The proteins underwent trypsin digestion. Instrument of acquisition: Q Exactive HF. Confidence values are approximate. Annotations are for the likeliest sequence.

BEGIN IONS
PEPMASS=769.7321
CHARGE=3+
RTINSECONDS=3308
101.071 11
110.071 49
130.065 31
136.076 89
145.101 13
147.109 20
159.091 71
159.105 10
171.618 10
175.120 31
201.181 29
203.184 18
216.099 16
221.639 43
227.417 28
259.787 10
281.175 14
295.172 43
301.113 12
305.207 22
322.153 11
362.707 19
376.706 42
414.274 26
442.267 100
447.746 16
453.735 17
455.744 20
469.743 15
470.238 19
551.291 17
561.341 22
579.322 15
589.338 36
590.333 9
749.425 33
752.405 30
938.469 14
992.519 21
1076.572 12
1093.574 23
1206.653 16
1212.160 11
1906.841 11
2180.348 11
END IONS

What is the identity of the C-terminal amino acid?
Arginine, written R.

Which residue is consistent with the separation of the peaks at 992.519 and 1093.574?
Peak-to-peak difference 101.055; matches threonine (T), residue mass 101.048.

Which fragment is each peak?
y(1) = 175.120, y(4) = 579.322, y(6) = 749.425, y(8) = 992.519, y(9) = 1093.574, y(10) = 1206.653, b(1) = 442.267, b(1)^2 = 221.639, b(2) = 589.338, b(2)^2 = 295.172, b(3) = 752.405, b(3)^2 = 376.706, b(4) = 938.469, b(4)^2 = 469.743, a(1) = 414.274, a(2) = 561.341, internal TN = 216.099, internal NEG = 301.113, imm. Q = 101.071, imm. H = 110.071, imm. Y = 136.076, imm. W = 159.091

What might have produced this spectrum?
(itraq8)-HFYWYLTNEGIQYLR
Assignment confidence: almost certain